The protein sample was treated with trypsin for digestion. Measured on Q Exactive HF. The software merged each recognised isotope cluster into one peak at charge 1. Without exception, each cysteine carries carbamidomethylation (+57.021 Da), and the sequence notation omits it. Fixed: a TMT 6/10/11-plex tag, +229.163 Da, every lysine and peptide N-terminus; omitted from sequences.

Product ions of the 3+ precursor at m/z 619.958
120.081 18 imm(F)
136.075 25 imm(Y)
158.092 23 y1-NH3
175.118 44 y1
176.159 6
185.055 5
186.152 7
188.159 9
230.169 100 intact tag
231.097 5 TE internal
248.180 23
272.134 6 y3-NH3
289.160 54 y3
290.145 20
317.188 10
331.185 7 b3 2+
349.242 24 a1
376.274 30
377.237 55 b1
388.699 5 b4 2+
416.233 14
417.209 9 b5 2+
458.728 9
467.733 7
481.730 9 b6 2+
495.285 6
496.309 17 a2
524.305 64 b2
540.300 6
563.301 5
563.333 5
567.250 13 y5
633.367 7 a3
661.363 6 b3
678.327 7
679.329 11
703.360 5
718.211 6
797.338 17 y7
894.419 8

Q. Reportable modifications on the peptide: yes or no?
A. Yes - deamidation on N4.

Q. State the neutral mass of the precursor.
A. In daltons, 1856.852, from (m/z − 1.00728) × 3.

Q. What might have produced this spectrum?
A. FFHN[+0.9840]GEVTEYDGGR [very high, 99%]

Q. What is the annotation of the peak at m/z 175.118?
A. The ion at m/z 175.118 is y1, corresponding to the last residue (R), charge 1+.

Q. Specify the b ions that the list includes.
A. b1, b2, b3, b4, b5 and b6.

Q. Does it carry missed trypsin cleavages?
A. No.

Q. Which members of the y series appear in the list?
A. y1, y3, y5 and y7.